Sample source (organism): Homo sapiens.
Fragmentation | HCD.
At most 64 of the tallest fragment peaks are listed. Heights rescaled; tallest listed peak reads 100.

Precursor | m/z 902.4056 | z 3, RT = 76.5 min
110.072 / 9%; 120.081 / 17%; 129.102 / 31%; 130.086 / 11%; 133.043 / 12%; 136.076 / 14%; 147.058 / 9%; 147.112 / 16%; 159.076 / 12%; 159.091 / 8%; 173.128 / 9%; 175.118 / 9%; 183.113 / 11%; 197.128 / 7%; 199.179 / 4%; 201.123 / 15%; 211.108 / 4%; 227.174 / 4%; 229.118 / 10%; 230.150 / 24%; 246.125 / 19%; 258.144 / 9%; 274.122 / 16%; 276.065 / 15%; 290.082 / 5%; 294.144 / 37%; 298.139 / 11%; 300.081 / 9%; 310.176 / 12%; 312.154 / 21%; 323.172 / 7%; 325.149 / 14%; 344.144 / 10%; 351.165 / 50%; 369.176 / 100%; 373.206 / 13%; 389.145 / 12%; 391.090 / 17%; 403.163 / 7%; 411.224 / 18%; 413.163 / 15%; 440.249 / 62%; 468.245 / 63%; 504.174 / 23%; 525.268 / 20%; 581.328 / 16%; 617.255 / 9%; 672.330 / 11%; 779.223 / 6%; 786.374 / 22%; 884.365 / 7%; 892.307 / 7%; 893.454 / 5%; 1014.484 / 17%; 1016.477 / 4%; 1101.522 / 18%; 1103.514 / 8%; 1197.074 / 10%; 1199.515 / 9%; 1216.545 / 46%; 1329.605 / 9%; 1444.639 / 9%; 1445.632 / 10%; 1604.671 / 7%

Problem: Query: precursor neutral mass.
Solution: (m/z − 1.00728) × 3 = 2704.195 Da.

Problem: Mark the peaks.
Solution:
147.112	y1
310.176	y2
411.224	y3
525.268	y4
672.330	y5
786.374	y6
1014.484	y8
1216.545	y10
1444.639	y12
1101.522	b10
1604.671	b14
129.102	y1-H2O
130.086	y1-NH3
884.365	y7-NH3
1199.515	y10-NH3
211.108	b2-NH3
312.154	b3-NH3
369.176	b4-NH3
468.245	b5-NH3
581.328	b6-NH3
159.076	internal TG
173.128	internal VT-CO
183.113	internal VT-H2O
201.123	internal VT
229.118	internal LD
246.125	internal C[Carbamidomethyl]L-CO
258.144	internal VTG
274.122	internal C[Carbamidomethyl]L
276.065	internal DC[Carbamidomethyl]
344.144	internal LDD
389.145	internal DC[Carbamidomethyl]L
391.090	internal DDC[Carbamidomethyl]
504.174	internal LDDC[Carbamidomethyl]
120.081	F immonium
133.043	C(cam) immonium
136.076	Y immonium
1445.632	y12 13C

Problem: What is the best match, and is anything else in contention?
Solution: QVTGVLDDC[Carbamidomethyl]LC[Carbamidomethyl]DIDSIDNFNTYK (firm)

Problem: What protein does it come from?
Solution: ERO1-like protein beta (ERO1B, Q86YB8), residues 34 to 56.